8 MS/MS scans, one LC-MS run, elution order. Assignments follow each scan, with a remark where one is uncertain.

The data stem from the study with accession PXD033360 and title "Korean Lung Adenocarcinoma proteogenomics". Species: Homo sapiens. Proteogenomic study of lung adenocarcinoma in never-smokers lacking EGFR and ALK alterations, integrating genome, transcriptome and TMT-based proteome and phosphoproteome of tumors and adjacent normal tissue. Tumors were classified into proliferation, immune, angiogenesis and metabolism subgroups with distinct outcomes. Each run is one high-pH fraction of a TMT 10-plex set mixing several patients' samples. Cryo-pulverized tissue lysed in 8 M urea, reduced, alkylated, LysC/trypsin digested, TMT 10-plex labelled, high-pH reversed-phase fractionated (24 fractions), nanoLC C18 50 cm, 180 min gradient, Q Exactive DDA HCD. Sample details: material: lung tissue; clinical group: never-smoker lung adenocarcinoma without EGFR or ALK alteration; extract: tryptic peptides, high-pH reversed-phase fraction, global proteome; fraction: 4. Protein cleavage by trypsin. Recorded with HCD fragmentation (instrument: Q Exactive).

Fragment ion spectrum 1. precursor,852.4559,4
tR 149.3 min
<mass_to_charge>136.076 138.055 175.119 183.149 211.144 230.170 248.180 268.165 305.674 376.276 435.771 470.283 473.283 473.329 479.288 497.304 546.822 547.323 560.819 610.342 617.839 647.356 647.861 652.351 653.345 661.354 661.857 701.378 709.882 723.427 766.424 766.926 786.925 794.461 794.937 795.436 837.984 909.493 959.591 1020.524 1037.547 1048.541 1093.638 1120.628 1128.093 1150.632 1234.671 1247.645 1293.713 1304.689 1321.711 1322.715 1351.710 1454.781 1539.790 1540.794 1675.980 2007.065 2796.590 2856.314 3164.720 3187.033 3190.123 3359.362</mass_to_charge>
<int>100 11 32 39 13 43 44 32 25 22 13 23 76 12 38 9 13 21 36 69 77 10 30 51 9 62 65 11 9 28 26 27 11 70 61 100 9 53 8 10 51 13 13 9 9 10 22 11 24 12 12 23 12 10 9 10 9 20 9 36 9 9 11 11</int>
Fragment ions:
175.119,y1 +R
473.283,y4 +GQL
610.342,y5 +H
305.674,y5^2
723.427,y6 +L
794.461,y7 +A
909.493,y8 +D
1037.547,y9 +Q
1150.632,y10 +I
1351.710,y12 +SN
1539.790,y14 +ST
435.771,b6^2
479.288,b7^2 +S
1120.628,b8 +Y
560.819,b8^2
1234.671,b9 +N
617.839,b9^2
1321.711,b10 +S
661.354,b10^2
709.882,b11^2 +P
766.424,b12^2 +I
794.937,b13^2 +G
1020.524,y9-NH3
1247.645,y11-NH3
497.304,b2-NH3
470.283,b7-H2O^2
1304.689,b10-NH3
652.351,b10-H2O^2
1293.713,a10
183.149,internal PI-CO
211.144,internal PI
268.165,internal PIG
136.076,immonium Y
230.170,tag ion
661.857,b10^2+i
766.926,b12^2+i
795.436,b13^2+i
1322.715,b10+i
1540.794,y14+i
Match: [TMT6plex]-RQVVSASYNSPIGLYSTSNIQDALHGQLR as its M+3 isotope
How sure: 0.99
Elemental formula: C145[13C]4H240N43[15N]O47 | Theoretical neutral mass: 3402.7847 Da | Matched intensity: 79% | Backbone bonds with an ion: 18 of 28 | Measured neutral mass: 3405.794 Da (M+3 peak)

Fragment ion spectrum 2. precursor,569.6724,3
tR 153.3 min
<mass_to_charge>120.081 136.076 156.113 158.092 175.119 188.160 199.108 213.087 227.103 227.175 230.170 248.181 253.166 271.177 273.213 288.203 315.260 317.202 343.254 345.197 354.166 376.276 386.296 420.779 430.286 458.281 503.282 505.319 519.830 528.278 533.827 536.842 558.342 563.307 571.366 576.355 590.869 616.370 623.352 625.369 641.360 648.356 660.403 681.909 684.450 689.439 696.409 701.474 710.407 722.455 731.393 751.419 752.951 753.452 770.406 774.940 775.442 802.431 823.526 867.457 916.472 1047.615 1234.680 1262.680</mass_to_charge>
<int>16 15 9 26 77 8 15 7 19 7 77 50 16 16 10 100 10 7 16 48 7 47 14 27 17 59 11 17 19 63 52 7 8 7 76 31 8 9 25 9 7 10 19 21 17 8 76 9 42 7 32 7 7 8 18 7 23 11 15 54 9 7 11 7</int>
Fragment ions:
175.119,y1 +R
288.203,y2 +L
528.278,y4 +E[Dehydrated]E
641.360,y5 +L
770.406,y6 +E
867.457,y7 +P
625.369,y10^2 +LLR
681.909,y11^2 +I
345.197,b1 +[TMT6plex]-D
458.281,b2 +I
571.366,b3 +L
684.450,b4 +L
420.779,b5^2 +R
533.827,b7^2 +PE
710.407,b10^2 +LE[Dehydrated]E
158.092,y1-NH3
271.177,y2-NH3
623.352,y5-H2O
503.282,y8-H2O^2
823.526,b5-NH3
317.202,a1
430.286,a2
199.108,internal PE-CO
227.103,internal PE
227.175,internal IL
354.166,internal ELE[Dehydrated]
230.170,tag ion
Match: [TMT6plex]-DILLRPELE[Dehydrated]ELR
How sure: 0.45
Other candidates: [TMT6plex]-DILLRPELEE[Dehydrated]LR (0.45)
Measured neutral mass: 1705.995 Da

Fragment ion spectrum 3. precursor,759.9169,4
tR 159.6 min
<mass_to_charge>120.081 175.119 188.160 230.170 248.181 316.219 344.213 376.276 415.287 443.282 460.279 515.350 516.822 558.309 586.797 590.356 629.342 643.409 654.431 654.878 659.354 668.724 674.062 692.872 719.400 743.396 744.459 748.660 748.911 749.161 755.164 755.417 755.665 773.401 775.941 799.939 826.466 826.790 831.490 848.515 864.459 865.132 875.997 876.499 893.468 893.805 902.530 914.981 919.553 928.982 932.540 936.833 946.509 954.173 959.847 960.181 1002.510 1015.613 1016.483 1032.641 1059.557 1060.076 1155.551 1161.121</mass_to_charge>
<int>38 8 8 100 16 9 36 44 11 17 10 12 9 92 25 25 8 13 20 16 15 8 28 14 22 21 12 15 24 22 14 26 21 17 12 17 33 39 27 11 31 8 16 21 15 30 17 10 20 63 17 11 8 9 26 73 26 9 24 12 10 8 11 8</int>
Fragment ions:
376.276,y1 +K[TMT6plex]
848.515,y5
919.553,y6 +A
460.279,y6^2
1032.641,y7 +L
516.822,y7^2
590.356,y8^2 +F
654.878,y9^2 +E
719.400,y10^2 +E
775.941,y11^2 +L
826.466,y12^2 +T
875.997,y13^2 +V
932.540,y14^2 +L
674.062,y15^3 +R
826.790,y19^3
865.132,y20^3 +D
344.213,b1 +[TMT6plex]-N
443.282,b2 +V
558.309,b3 +D
659.354,b4 +T
773.401,b5 +N
1016.483,b7 +QD
586.797,b8^2 +R
692.872,b10^2 +LV
743.396,b11^2 +T
799.939,b12^2 +L
864.459,b13^2 +E
928.982,b14^2 +E
1002.510,b15^2 +F
515.350,y2-NH3
643.409,y3-NH3
744.459,y4-NH3
831.490,y5-NH3
902.530,y6-NH3
1015.613,y7-NH3
1155.551,b8-NH3
316.219,a1
415.287,a2
755.164,precursor-H2O^4
755.417,precursor-NH3^4
120.081,immonium F
230.170,tag ion
755.665,precursor-NH3^4+i
876.499,y13^2+i
Match: [TMT6plex]-NVDTNQDRLVTLEEFLASTQRK[TMT6plex] as its M+1 isotope
How sure: 0.99
Elemental formula: C125[13C]8H221N35[15N]2O43 | Theoretical neutral mass: 3034.6453 Da | Matched intensity: 76% | Backbone bonds with an ion: 17 of 21 | Measured neutral mass: 3035.638 Da (M+1 peak)

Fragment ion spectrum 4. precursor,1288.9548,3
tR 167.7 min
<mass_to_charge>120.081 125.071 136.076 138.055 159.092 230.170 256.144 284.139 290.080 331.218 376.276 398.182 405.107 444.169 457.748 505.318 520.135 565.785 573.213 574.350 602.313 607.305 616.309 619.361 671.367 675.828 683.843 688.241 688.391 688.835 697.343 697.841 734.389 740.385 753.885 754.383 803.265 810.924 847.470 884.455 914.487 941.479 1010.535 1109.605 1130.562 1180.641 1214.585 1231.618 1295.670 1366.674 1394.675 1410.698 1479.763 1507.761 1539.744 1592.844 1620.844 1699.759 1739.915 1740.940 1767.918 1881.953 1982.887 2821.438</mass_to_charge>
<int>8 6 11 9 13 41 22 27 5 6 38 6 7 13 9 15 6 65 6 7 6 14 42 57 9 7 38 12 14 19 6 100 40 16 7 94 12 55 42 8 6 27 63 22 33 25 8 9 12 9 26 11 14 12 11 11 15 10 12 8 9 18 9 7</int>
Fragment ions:
376.276,y1 +K[TMT6plex]
505.318,y2 +E
619.361,y3 +N
734.389,y4 +D
847.470,y5 +L
1010.535,y6 +Y
1109.605,y7 +V
1180.641,y8 +A
1295.670,y9 +D
1410.698,y10 +D
1539.744,y11 +E
1699.759,y12 +C[Carbamidomethyl]
1982.887,y14 +PW
331.218,b1 +[TMT6plex]-T
574.350,b3 +SR
688.391,b4 +N
914.487,b6 +PE
457.748,b6^2
1130.562,b8 +TD
565.785,b8^2
1231.618,b9 +T
616.309,b9^2
1394.675,b10 +Y
697.841,b10^2
1507.761,b11 +I
754.383,b11^2
1620.844,b12 +L
810.924,b12^2
1767.918,b13 +F
884.455,b13^2
1881.953,b14 +N
941.479,b14^2
697.343,y10-NH3^2
671.367,b4-NH3
1214.585,b9-NH3
607.305,b9-H2O^2
688.835,b10-H2O^2
1366.674,a10
1479.763,a11
1592.844,a12
1739.915,a13
256.144,internal PW-CO
284.139,internal PW
290.080,internal C[Carbamidomethyl]E
398.182,internal NPW
405.107,internal C[Carbamidomethyl]ED
444.169,internal PWC[Carbamidomethyl]
520.135,internal C[Carbamidomethyl]EDD
573.213,internal PWC[Carbamidomethyl]E
688.241,internal PWC[Carbamidomethyl]ED
803.265,internal PWC[Carbamidomethyl]EDD
120.081,immonium F
136.076,immonium Y
159.092,immonium W
230.170,tag ion
Match: [TMT6plex]-TSRNPETDTYILFNPWC[Carbamidomethyl]EDDAVYLDNEK[TMT6plex] as its M+1 isotope
How sure: 0.99
Elemental formula: C165[13C]8H257N39[15N]2O57S | Theoretical neutral mass: 3862.8402 Da | Matched intensity: 92% | Backbone bonds with an ion: 23 of 27 | Measured neutral mass: 3863.843 Da (M+1 peak)

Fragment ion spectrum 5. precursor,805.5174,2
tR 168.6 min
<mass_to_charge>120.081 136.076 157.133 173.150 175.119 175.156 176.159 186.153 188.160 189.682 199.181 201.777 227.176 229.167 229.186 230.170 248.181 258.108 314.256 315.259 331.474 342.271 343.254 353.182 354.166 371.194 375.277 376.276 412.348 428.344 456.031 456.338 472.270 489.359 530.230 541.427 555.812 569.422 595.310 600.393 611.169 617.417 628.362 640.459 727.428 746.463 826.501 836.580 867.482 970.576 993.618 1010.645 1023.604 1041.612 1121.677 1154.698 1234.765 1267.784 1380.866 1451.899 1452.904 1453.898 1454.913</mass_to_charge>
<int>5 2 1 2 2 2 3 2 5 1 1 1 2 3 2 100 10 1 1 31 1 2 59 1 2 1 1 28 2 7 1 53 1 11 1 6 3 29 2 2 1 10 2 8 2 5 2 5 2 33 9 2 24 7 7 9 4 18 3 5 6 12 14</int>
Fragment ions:
376.276,y1 +K[TMT6plex]
489.359,y2 +L
617.417,y3 +Q
746.463,y4 +E
970.576,y6 +E[Dehydrated]L
1041.612,y7 +A
1154.698,y8 +L
1267.784,y9 +L
343.254,b1 +[TMT6plex]-I
456.338,b2 +L
569.422,b3 +L
640.459,b4 +A
993.618,b7 +E[Dehydrated]LE
1121.677,b8 +Q
1234.765,b9 +L
600.393,y3-NH3
1023.604,y7-H2O
315.259,a1
428.344,a2
541.427,a3
199.181,internal LL-CO
227.176,internal LL
258.108,internal EQ
353.182,internal LEQ-H2O
354.166,internal E[Dehydrated]LE
371.194,internal LEQ
230.170,tag ion
Match: [TMT6plex]-ILLAE[Dehydrated]LEQLK[TMT6plex]
How sure: 0.85
Elemental formula: C70[13C]8H134N14[15N]2O19 | Theoretical neutral mass: 1609.0220 Da | Error: -1.1 ppm | Matched intensity: 81% | Backbone bonds with an ion: 8 of 9 | Measured neutral mass: 1609.020 Da

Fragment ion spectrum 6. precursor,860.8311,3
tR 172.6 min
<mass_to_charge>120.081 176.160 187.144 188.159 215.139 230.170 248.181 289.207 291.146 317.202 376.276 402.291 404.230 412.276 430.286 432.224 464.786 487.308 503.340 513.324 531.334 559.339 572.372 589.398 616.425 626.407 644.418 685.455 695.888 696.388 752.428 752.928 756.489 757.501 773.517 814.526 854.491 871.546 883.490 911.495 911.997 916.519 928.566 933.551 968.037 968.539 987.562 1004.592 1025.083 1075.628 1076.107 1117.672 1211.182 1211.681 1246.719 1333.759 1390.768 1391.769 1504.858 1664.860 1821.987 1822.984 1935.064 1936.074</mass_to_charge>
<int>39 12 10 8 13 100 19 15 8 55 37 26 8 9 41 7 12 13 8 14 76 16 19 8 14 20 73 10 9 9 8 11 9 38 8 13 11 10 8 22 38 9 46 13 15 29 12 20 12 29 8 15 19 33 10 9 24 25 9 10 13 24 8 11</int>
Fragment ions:
376.276,y1 +K[TMT6plex]
589.398,y3 +GR
773.517,y5 +AL
933.551,y6 +C[Carbamidomethyl]
1004.592,y7 +A
1117.672,y8 +L
559.339,y8^2
1246.719,y9 +E
1390.768,y11 +GS
695.888,y11^2
752.428,y12^2 +L
1821.987,y16
911.495,y16^2
1935.064,y17 +I
968.037,y17^2
317.202,b1 +[TMT6plex]-S
430.286,b2 +I
531.334,b3 +T
644.418,b4 +I
757.501,b5 +I
814.526,b6 +G
871.546,b7 +G
928.566,b8 +G
1075.628,b9 +F
572.372,y3-NH3
685.455,y4-NH3
756.489,y5-NH3
916.519,y6-NH3
987.562,y7-NH3
412.276,b2-H2O
513.324,b3-H2O
626.407,b4-H2O
289.207,a1
402.291,a2
503.340,a3
616.425,a4
187.144,internal IT-CO
215.139,internal IT
120.081,immonium F
230.170,tag ion
696.388,y11^2+i
752.928,y12^2+i
911.997,y16^2+i
968.539,y17^2+i
1391.769,y11+i
1822.984,y16+i
1936.074,y17+i
Match: [TMT6plex]-SITIIGGGFLGSELAC[Carbamidomethyl]ALGRK[TMT6plex] as its M+2 isotope
How sure: 0.99
Elemental formula: C109[13C]8H198N28[15N]2O32S | Theoretical neutral mass: 2577.4718 Da | Matched intensity: 84% | Backbone bonds with an ion: 17 of 20 | Measured neutral mass: 2579.471 Da (M+2 peak)

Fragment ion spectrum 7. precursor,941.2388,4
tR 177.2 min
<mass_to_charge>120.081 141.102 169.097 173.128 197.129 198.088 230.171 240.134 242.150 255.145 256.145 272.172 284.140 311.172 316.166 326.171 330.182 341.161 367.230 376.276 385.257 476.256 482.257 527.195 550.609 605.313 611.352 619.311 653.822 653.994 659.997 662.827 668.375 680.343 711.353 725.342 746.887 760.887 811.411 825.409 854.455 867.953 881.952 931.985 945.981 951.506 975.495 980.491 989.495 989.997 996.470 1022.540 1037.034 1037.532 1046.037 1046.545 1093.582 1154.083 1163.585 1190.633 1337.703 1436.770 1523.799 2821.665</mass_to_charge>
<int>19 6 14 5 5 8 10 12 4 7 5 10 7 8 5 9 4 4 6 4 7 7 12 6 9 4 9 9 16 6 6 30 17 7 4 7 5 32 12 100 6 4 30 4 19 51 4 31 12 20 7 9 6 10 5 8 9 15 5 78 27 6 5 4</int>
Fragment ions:
272.172,y2 +PR
385.257,y3 +L
611.352,y5 +PE
668.375,y6 +G
854.455,y7 +W
951.506,y8 +P
476.256,y8^2
1022.540,y9 +A
1093.582,y10 +A
1190.633,y11 +P
1337.703,y12 +F
1436.770,y13 +V
1523.799,y14 +S
367.230,b1 +[TMT6plex]-H
482.257,b2 +D
725.342,b4 +QD
996.470,b6 +RD
619.311,b9^2 +GAL
662.827,b10^2 +S
711.353,b11^2 +P
760.887,b12^2 +V
825.409,b13^2 +E
550.609,b13^3
881.952,b14^2 +L
945.981,b15^2 +Q
989.495,b16^2 +S
659.997,b16^3
1046.037,b17^2 +L
255.145,y2-NH3
653.822,b10-H2O^2
980.491,b16-H2O^2
1037.034,b17-H2O^2
1037.532,b17-NH3^2
1154.083,b19-H2O^2
141.102,internal PA-CO
169.097,internal PA
197.129,internal PV
240.134,internal PAA
242.150,internal LQ
256.145,internal PW-CO
284.140,internal PW
316.166,internal FPA
326.171,internal PVE
341.161,internal PWG
680.343,internal PWGPEL
120.081,immonium F
230.171,tag ion
989.997,b16^2+i
1046.545,b17^2+i
Match: [TMT6plex]-HDQDRDGALSPVELQSLFSVFPAAPWGPELPR as its M+1 isotope
How sure: 0.99
Elemental formula: C168[13C]4H259N44[15N]O50 | Theoretical neutral mass: 3759.9212 Da | Matched intensity: 90% | Backbone bonds with an ion: 25 of 31 | Measured neutral mass: 3760.926 Da (M+1 peak)

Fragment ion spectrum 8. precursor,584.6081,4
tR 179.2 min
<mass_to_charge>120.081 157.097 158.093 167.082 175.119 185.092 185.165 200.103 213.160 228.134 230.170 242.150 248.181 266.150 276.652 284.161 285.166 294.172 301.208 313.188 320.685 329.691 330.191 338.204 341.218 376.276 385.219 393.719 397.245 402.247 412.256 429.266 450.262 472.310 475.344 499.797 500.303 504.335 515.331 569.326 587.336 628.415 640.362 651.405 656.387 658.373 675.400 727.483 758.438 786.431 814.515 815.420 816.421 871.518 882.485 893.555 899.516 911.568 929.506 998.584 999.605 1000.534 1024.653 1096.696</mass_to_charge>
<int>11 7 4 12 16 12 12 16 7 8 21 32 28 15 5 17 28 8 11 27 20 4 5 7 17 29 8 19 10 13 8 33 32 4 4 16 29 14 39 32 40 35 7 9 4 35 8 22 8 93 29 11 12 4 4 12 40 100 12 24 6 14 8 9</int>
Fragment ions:
175.119,y1 +R
402.247,y3 +NI
515.331,y4 +I
628.415,y5 +L
727.483,y6 +V
814.515,y7 +S
911.568,y8 +P
1024.653,y9 +L
301.208,b1 +[TMT6plex]-A
429.266,b2 +Q
500.303,b3 +A
587.336,b4 +S
658.373,b5 +A
786.431,b6 +Q
899.516,b7 +L
998.584,b8 +V
158.093,y1-NH3
385.219,y3-NH3
893.555,y8-H2O
569.326,b4-H2O
640.362,b5-H2O
882.485,b7-NH3
472.310,a3
758.438,a6
871.518,a7
157.097,internal PS-CO
167.082,internal PS-H2O
185.092,internal PS
185.165,internal LV-CO
200.103,internal QA
213.160,internal LV
228.134,internal IN
242.150,internal QL
266.150,internal PSV-H2O
284.161,internal PSV
313.188,internal AQL
341.218,internal QLV
397.245,internal LPSV
412.256,internal AQLV
230.170,tag ion
Match: [TMT6plex]-AQASAQLVIQALPSVLINIR as its M+1 isotope
How sure: 0.99
Elemental formula: C102[13C]4H185N28[15N]O29 | Theoretical neutral mass: 2333.3998 Da | Matched intensity: 73% | Backbone bonds with an ion: 16 of 19 | Measured neutral mass: 2334.403 Da (M+1 peak)